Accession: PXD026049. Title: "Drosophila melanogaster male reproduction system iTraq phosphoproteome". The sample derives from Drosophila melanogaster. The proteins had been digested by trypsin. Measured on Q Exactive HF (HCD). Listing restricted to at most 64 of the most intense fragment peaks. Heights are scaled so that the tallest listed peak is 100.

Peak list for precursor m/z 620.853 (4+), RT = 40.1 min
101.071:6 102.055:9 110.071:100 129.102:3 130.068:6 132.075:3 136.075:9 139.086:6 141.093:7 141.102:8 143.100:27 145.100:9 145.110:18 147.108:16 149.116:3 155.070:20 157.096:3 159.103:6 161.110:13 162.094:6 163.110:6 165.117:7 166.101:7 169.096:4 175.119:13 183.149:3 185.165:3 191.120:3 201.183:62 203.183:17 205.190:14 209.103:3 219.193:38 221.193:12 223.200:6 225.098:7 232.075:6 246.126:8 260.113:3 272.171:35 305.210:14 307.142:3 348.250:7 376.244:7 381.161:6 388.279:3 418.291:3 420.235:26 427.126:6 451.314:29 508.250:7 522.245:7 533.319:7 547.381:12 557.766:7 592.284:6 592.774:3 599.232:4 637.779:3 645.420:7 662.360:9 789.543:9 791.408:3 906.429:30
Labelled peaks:
y1 +K(+304.21)	451.31
y4(2+) +PLK(+304.21)	547.38
b1 +(+304.21)-D	420.24
b2 +L	533.32
b3 +E	662.36
b4 +E	791.41
b5 +D	906.43
b6(2+) +H	522.25
b7(2+) +A	557.77
b8(2+) +C(+57.02)	637.78
immonium E	102.06
immonium H	110.07
tag ion	305.21
Suggested sequence: (+304.21)-DLEEDHAC(+57.02)IPLK(+304.21)K(+304.21) (0.99)
Mods: an iTRAQ 8-plex tag on the N-terminus, carbamidomethylation on C8, an iTRAQ 8-plex tag on K12 and an iTRAQ 8-plex tag on K13 | Calculated monoisotopic mass: 2479.3873 Da | Intensity explained: 34% | Backbone bonds with an ion: 10 of 12 | From protein: Eukaryotic translation elongation factor 2 (eEF2, P13060) | Protein positions: 546-558 | Residues the ladder does not order: P10-K12